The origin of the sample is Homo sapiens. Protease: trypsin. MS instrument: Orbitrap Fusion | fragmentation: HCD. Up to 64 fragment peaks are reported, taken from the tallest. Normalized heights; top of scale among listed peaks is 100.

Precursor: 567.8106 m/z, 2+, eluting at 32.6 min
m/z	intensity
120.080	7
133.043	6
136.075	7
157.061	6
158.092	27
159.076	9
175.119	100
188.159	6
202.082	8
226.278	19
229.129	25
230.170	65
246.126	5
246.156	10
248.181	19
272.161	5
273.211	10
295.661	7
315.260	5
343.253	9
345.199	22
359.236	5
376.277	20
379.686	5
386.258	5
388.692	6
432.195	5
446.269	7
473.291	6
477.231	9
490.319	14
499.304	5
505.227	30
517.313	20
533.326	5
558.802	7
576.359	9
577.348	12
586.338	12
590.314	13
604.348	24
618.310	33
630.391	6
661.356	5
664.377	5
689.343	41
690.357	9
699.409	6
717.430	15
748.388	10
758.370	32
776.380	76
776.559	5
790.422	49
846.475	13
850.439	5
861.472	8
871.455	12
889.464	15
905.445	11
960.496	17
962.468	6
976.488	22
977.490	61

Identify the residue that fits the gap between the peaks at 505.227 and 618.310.
They sit 113.083 apart, and that matches leucine or isoleucine (L/I) (residue mass 113.084).

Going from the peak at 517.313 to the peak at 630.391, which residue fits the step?
Here the gap is 113.078, a match for leucine or isoleucine (L/I) with its residue mass of 113.084.

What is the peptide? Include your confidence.
(tmt)-DC(cam)LASIAR 99%

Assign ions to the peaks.
133.043 immonium C(cam); 158.092 y1-NH3; 159.076 internal AS; 175.119 y1; 229.129 y2-NH3; 230.170 cleaved tag; 246.156 y2; 272.161 internal LAS; 345.199 b1; 359.236 y3; 446.269 y4; 477.231 a2; 499.304 y5-H2O; 505.227 b2; 517.313 y5; 558.802 precursor-H2O 2+; 590.314 a3; 618.310 b3; 630.391 y6; 661.356 a4; 689.343 b4; 748.388 a5; 758.370 b5-H2O; 776.380 b5; 790.422 y7; 861.472 a6; 871.455 b6-H2O; 889.464 b6; 960.496 b7

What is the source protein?
Tubulin--tyrosine ligase-like protein 12 (TTLL12, Q14166), residues 369 to 376.

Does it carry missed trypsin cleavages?
The peptide contains none.